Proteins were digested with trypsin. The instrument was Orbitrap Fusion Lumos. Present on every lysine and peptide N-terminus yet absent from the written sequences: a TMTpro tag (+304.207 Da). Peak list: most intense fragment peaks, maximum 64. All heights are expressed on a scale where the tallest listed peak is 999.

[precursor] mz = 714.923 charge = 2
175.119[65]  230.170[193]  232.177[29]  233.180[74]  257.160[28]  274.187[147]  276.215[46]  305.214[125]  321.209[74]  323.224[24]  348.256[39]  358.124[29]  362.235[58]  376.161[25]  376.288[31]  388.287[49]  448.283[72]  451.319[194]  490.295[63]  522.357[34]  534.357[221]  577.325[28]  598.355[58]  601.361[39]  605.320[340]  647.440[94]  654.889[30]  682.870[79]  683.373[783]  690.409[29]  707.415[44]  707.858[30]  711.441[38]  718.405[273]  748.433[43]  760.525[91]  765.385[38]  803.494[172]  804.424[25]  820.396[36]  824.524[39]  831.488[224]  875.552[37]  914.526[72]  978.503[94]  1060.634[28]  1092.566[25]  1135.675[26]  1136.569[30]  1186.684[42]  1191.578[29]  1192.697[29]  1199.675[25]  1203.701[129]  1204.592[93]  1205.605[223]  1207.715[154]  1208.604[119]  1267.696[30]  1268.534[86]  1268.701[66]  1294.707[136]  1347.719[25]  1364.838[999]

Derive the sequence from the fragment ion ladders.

The precursor is at m/z 714.923, its charge is 2+, and its neutral mass is 1427.831 Da.

y ions in order from the C-terminus, measured from water plus a proton (19.018):
y1 451.319: +432.301 = K(+304.21)
y2 598.355: +147.036 = M(+15.99)
y3 711.441: +113.086 = L/I
y4 824.524: +113.083 = L/I
Mass difference, last y ion to MH+: 604.31 = a gap that may be H + Y, or N + W, after taking off the terminal +304.21 (this step gives no order)

The b series is read from the N-terminus and starts from a proton (1.007):
b1 362.235: +361.228 = G with the terminal +304.21
b2 490.295: +128.060 = Q
b3 605.320: +115.025 = D
b4 718.405: +113.085 = L/I
b5 831.488: +113.083 = L/I
From the last b ion to the whole peptide (MH+ - H2O): 579.34 = a gap that may be K(+304.21) + M(+15.99) (this step gives no order)

GQDLIM[Oxidation]K, calculated mass 1427.830 Da, is the peptide that was matched. The mass differences alone cannot distinguish L from I.

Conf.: very high, 99%
Ion assignments:
451.32 y(1)+ +K
598.36 y(2)+ +M[Oxidation]
711.44 y(3)+ +I
824.52 y(4)+ +L
362.24 b(1)+ +G
490.30 b(2)+ +Q
605.32 b(3)+ +D
718.41 b(4)+ +L
831.49 b(5)+ +I
534.36 y(2)-CH4SO+
647.44 y(3)-CH4SO+
760.53 y(4)-CH4SO+
875.55 y(5)-CH4SO+
914.53 b(6)-CH4SO+
577.33 a(3)+
690.41 a(4)+
803.49 a(5)+
305.21 whole tag